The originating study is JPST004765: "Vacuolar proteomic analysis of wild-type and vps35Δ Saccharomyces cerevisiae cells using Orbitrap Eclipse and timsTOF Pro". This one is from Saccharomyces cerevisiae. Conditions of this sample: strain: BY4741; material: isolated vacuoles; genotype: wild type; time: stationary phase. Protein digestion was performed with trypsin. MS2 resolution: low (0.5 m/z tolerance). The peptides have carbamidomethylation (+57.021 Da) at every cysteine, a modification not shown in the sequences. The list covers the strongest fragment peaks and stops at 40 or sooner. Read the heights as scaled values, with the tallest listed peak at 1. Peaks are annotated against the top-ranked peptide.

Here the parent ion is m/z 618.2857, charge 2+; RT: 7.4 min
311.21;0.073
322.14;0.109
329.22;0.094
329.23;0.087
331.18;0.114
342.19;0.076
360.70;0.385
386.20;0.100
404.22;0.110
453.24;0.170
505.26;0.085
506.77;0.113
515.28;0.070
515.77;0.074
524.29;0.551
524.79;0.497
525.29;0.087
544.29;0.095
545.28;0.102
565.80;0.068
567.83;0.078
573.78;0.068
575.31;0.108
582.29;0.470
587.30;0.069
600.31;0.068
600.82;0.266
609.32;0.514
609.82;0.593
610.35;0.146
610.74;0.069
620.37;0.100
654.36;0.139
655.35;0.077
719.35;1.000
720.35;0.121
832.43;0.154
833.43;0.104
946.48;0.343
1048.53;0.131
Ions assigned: y3 (453.24), y4 (582.29), y5 (719.35), y6 (832.43), y7 (946.48), y8++ (524.29), b4 (404.22), b6 (654.36), y8-H2O++ (515.28), y9-H2O++ (565.80), b4-H2O (386.20), precursor-H2O++ (609.32), b6 13C (655.35), y5 13C (720.35), y6 13C (833.43)
Candidate: STTNLHEYDR [confident]
Backbone bonds with an ion: 6 of 9
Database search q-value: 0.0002
Source protein: Vacuolar morphogenesis protein 6 (VAM6, Q07468)
Location: 92-101
Protein's organism: Saccharomyces cerevisiae
Order not shown by the fragments: S1-T2, Y8-R10